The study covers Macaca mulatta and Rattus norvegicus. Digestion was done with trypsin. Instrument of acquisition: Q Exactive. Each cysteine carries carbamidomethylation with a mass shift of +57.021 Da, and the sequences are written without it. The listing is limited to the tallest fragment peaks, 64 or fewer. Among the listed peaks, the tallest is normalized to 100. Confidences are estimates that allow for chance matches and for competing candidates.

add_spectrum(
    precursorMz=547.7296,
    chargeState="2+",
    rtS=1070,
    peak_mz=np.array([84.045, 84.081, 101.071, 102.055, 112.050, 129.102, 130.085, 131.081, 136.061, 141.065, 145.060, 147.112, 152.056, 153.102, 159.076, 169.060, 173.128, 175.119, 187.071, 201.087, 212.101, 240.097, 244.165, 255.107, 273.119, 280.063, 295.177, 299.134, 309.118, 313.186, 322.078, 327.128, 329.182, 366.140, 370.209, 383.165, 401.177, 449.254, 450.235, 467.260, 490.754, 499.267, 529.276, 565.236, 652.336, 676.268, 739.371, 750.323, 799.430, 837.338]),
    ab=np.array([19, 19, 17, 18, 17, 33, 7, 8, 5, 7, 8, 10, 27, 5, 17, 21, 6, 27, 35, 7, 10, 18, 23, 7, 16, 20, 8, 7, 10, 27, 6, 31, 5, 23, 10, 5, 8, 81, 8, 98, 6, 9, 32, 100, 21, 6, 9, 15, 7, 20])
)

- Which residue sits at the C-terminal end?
  K (lysine).

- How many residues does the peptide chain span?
  Residues: 11.

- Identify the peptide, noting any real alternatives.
  EGASGQPGS[Phospho]PK (prob. 99%)

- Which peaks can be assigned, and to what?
  84.045 [imm E-H2O], 84.081 [imm K-NH3], 101.071 [imm Q], 102.055 [a1+], 129.102 [y1-H2O+], 130.085 [y1-NH3+], 145.060 [internal SG], 147.112 [y1+], 159.076 [a2+], 169.060 [b2-H2O+], 187.071 [b2+], 240.097 [b3-H2O+], 244.165 [y2+], 255.107 [internal SGQ-H2O], 273.119 [internal SGQ], 313.186 [y3-H3PO4+], 322.078 [internal PGS[Phospho]], 327.128 [b4-H2O+], 370.209 [y4-H3PO4+], 467.260 [y5-H3PO4+], 565.236 [y5+], 652.336 [y7-H3PO4+], 676.268 [y6-NH3+], 739.371 [y8-H3PO4+]

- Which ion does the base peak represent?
  m/z 565.236: y5+, the last 5 residues (PGSPK), charge 1+.

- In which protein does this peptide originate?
  TNFAIP3-interacting protein 1 (TNIP1, A0A1D5Q572, Macaca mulatta), residues 259 to 269; number of other genes with the same peptide: 1.